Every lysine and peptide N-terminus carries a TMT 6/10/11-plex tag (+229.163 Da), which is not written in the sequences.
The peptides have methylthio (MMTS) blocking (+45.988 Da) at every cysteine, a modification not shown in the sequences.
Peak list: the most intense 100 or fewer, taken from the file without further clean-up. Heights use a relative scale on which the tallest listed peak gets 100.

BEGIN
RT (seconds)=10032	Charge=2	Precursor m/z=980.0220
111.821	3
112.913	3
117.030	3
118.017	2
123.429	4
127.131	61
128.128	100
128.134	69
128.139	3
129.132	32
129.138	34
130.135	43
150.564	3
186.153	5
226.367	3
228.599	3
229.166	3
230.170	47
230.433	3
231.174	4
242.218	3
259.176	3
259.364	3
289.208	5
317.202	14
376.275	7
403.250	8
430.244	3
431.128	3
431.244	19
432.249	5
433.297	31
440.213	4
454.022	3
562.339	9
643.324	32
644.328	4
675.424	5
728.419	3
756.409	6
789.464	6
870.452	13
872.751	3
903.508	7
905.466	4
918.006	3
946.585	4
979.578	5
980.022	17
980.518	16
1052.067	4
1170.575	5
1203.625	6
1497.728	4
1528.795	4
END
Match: SNPDINWNNLEGK (confident, 99%)
PTMs: only the fixed ones
Elemental formula: C80[13C]8H137N21[15N]2O27
Calculated monoisotopic mass: 1958.0263 Da
Precursor mass error: +1.6 ppm
Matched intensity: 88%
Bonds covered: 11 of 12
Precursor neutral mass: 1958.029 Da
Order not shown by the fragments: P3-D4
Explained peaks:
* 128.128 = reporter ion
* 128.134 = reporter ion
* 127.131 = reporter ion
* 230.170 = tag ion
* 130.135 = reporter ion
* 129.138 = reporter ion
* 643.324 = b4
* 129.132 = reporter ion
* 433.297 = y2
* 431.244 = b2
* 980.022 = parent++
* 980.518 = parent++ isotope
* 317.202 = b1
* 870.452 = b6
* 562.339 = y3
* 403.250 = a2
* 903.508 = y6
* 376.275 = y1
* 789.464 = y5
* 756.409 = b5
* 1203.625 = y8
* 675.424 = y4
* 1170.575 = b8
* 432.249 = b2 isotope
* 289.208 = a1
* 1528.795 = y11
* 644.328 = b4 isotope
* 231.174 = tag ion isotope
* 440.213 = NPDI internal
* 128.139 = reporter ion

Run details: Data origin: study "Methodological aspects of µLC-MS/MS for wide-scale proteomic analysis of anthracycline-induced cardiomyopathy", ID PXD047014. Taxonomy: Oryctolagus cuniculus. Experimental condition: strain: New Zealand White; material: left ventricular myocardium; tmt channels: daunorubicin-treated and saline control, 3 animals each. enzyme=trypsin. For these measurements the instrument was Q Exactive and fragmentation was done by HCD.